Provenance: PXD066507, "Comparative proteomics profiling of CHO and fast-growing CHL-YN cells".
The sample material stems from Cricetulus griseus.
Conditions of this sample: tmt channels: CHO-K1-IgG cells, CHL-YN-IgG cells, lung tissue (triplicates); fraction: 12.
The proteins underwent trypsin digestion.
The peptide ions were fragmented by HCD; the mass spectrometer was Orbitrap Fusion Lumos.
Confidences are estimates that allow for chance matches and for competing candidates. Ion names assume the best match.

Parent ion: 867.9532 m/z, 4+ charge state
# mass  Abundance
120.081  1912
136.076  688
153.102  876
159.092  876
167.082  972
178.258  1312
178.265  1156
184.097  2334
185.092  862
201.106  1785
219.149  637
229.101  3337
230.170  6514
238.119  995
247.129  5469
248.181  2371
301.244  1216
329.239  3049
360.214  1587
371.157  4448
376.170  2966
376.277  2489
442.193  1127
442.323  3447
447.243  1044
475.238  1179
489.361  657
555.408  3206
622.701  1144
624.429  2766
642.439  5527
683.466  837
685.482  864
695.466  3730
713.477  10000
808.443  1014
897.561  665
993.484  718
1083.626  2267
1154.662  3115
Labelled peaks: none
Proposed peptide: unidentified